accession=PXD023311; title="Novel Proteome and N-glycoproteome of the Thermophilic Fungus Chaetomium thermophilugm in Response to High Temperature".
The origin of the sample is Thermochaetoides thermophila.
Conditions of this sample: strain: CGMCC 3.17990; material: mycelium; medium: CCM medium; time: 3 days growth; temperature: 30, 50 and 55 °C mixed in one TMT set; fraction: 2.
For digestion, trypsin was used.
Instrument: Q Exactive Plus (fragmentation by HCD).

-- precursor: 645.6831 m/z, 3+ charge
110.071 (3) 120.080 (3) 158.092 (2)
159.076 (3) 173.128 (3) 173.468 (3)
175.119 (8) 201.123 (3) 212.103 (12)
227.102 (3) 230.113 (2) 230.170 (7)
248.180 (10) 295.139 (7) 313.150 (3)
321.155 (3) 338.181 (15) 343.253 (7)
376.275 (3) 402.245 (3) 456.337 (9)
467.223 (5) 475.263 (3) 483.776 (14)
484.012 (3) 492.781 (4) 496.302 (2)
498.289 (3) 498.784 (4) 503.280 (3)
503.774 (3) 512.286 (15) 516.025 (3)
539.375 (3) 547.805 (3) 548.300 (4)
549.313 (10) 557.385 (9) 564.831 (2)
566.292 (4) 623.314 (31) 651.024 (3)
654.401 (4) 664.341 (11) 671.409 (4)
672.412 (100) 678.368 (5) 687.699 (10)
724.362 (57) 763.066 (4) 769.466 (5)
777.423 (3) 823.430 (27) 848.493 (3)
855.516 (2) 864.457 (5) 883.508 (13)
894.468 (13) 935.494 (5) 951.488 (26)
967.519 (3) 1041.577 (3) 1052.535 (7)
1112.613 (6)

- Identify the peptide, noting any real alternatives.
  {"(tmt)-LLTDPNTGAVTGVEYR": 0.99}

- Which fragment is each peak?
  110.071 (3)[n/a] 120.080 (3)[n/a] 158.092 (2)[y1-NH3]
159.076 (3)[TG internal] 173.128 (3)[VT-CO internal] 173.468 (3)[n/a]
175.119 (8)[y1] 201.123 (3)[VT internal] 212.103 (12)[PN internal]
227.102 (3)[n/a] 230.113 (2)[TGA internal] 230.170 (7)[intact tag]
248.180 (10)[n/a] 295.139 (7)[PNT-H2O internal] 313.150 (3)[PNT internal]
321.155 (3)[y2-NH3] 338.181 (15)[y2] 343.253 (7)[b1]
376.275 (3)[n/a] 402.245 (3)[n/a] 456.337 (9)[b2]
467.223 (5)[y3] 475.263 (3)[n/a] 483.776 (14)[n/a]
484.012 (3)[n/a] 492.781 (4)[n/a] 496.302 (2)[n/a]
498.289 (3)[n/a] 498.784 (4)[n/a] 503.280 (3)[n/a]
503.774 (3)[n/a] 512.286 (15)[n/a] 516.025 (3)[n/a]
539.375 (3)[b3-H2O] 547.805 (3)[n/a] 548.300 (4)[n/a]
549.313 (10)[n/a] 557.385 (9)[b3] 564.831 (2)[n/a]
566.292 (4)[y4] 623.314 (31)[y5] 651.024 (3)[n/a]
654.401 (4)[b4-H2O] 664.341 (11)[n/a] 671.409 (4)[n/a]
672.412 (100)[b4] 678.368 (5)[n/a] 687.699 (10)[n/a]
724.362 (57)[y6] 763.066 (4)[n/a] 769.466 (5)[b5]
777.423 (3)[n/a] 823.430 (27)[y7] 848.493 (3)[n/a]
855.516 (2)[a6] 864.457 (5)[n/a] 883.508 (13)[b6]
894.468 (13)[y8] 935.494 (5)[n/a] 951.488 (26)[y9]
967.519 (3)[b7-NH3] 1041.577 (3)[b8] 1052.535 (7)[y10]
1112.613 (6)[b9]